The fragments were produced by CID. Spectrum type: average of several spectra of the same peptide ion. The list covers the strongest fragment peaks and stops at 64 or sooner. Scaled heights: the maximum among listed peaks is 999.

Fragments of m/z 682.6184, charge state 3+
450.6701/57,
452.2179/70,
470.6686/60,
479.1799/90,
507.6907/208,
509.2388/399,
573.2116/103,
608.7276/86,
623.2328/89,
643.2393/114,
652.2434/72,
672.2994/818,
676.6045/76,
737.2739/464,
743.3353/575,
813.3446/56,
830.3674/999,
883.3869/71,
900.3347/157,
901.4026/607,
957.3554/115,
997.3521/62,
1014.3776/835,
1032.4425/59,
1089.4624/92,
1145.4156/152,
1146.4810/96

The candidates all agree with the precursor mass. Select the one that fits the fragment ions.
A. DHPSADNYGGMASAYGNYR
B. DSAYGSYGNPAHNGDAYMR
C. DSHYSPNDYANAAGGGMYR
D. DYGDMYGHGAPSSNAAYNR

A fits best.

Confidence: near certain, 99%
Assignments: 450.6701 b_8++, 452.2179 y_3+, 470.6686 b_9-NH3++, 479.1799 b_9++, 507.6907 b_10++, 509.2388 y_4+, 573.2116 b_11++, 608.7276 b_12++, 623.2328 b_6+, 643.2393 b_13-H2O++, 652.2434 b_13++, 672.2994 y_5+, 676.6045 p-H2O+++, 737.2739 b_7+, 743.3353 y_6+, 813.3446 y_7-NH3+, 830.3674 y_7+, 883.3869 y_8-H2O+, 900.3347 b_8+, 901.4026 y_8+, 957.3554 b_9+, 997.3521 b_10-NH3+, 1014.3776 b_10+, 1032.4425 y_9+, 1089.4624 y_10+, 1145.4156 b_11+, 1146.4810 y_11+